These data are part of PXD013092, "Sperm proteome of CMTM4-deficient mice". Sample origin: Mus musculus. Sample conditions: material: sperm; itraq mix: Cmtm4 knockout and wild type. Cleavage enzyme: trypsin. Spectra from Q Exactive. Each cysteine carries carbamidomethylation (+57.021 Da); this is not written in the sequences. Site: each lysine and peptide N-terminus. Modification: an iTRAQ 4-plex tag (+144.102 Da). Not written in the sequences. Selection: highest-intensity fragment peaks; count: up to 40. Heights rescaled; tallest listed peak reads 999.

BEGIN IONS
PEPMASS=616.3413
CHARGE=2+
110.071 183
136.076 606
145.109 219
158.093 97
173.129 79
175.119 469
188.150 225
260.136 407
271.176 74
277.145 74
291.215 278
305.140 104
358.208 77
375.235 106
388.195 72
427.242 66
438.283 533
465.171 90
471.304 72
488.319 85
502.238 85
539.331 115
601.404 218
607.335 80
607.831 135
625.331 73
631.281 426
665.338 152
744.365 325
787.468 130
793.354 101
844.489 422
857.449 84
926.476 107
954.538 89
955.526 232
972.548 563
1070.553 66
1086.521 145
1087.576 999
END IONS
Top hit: DQGGELLSLR
Confidence: confident
Formula: C49[13C]3H90N15[15N]O18
Calculated monoisotopic mass: 1230.6690 Da
Cleavages seen: 8 of 9
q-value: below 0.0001
Observed mass: 1230.668 Da
Interpreted peaks: cleaved tag (145.109); y1-NH3 (158.093); y1 (175.119); b1 (260.136); y2-NH3 (271.176); y3-NH3 (358.208); y3 (375.235); b2 (388.195); y4 (488.319); b4 (502.238); y5 (601.404); prec-H2O²⁺ (607.335); prec-NH3²⁺ (607.831); b5 (631.281); b6 (744.365); y7 (787.468); y8 (844.489); b7 (857.449); b8-H2O (926.476); y9-H2O (954.538); y9-NH3 (955.526); y9 (972.548)